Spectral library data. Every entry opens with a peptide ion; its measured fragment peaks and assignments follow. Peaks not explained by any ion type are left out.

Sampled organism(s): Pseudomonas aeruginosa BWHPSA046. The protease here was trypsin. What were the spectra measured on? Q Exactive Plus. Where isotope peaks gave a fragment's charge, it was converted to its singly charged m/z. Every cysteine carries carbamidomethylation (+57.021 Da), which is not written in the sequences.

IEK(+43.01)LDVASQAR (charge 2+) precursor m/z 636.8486
102.056(2) [imm E]
175.119(7) [y1]
215.139(25) [a2]
243.134(26) [b2]
246.156(5) [y2]
273.155(3) [EK(+43.01)-CO internal]
283.140(4) [EK(+43.01)-H2O internal]
301.151(2) [EK(+43.01) internal]
374.213(3) [y3]
396.223(3) [b3-H2O]
397.208(10) [b3-NH3]
414.234(23) [b3]
461.246(19) [y4]
515.786(2) [y9++]
532.283(52) [y5]
625.314(3) [b5-NH3]
631.351(36) [y6]
746.377(100) [y7]
859.461(82) [y8]
1013.536(25) [y9-NH3]
1030.563(9) [y9]
1142.575(4) [y10-NH3]
Assignment confidence: 90%

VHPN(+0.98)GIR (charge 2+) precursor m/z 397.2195
70.066(5) [imm P]
72.081(5) [imm V]
86.097(15) [imm L/I]
110.072(21) [imm H]
112.088(1) [imm R-NH3]
158.093(2) [y1-NH3]
175.118(9) [y1]
209.139(18) [a2]
237.134(58) [b2]
279.155(5) [y5++]
345.224(27) [y3]
443.225(1) [y4-NH3]
460.251(16) [y4]
540.280(5) [y5-NH3]
557.304(100) [y5]
694.363(14) [y6]
793.433(5) [precursor]
Assignment confidence: 99%